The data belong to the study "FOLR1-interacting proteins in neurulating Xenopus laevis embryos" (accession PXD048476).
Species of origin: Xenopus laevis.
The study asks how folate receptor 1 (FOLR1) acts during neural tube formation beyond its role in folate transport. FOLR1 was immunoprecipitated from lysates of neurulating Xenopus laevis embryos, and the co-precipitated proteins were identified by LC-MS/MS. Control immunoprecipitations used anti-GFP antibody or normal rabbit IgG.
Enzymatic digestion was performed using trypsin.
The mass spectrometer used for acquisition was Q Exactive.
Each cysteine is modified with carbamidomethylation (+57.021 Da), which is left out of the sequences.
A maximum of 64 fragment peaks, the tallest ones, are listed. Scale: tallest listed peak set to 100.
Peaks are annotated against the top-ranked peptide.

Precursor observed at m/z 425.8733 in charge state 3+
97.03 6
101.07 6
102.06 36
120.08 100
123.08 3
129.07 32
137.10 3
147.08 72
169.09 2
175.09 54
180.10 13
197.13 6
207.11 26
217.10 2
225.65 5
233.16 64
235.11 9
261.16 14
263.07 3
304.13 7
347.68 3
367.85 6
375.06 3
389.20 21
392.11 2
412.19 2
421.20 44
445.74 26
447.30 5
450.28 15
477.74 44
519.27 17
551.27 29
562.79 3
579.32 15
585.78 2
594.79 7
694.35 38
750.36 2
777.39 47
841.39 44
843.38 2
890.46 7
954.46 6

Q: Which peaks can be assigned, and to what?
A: 450.28: y3; 225.65: y3^2; 579.32: y4; 694.35: y5; 347.68: y5^2; 841.39: y6; 421.20: y6^2; 954.46: y7; 477.74: y7^2; 551.27: y8^2; 367.85: y8^3; 594.79: y9^2; 777.39: y6-CH4SO; 389.20: y6-CH4SO^2; 412.19: y6-H2O^2; 445.74: y7-CH4SO^2; 519.27: y8-CH4SO^2; 562.79: y9-CH4SO^2; 585.78: y9-H2O^2; 304.13: b3-H2O; 147.08: a2; 207.11: SF-CO internal; 217.10: SF-H2O internal; 233.16: FI-CO internal; 235.11: SF internal; 261.16: FI internal; 263.07: M[Oxidation]D internal; 392.11: M[Oxidation]DE internal; 102.06: Imm-E; 120.08: Imm-F

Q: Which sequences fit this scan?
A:
- SSFIM[Oxidation]DEFKR - 99%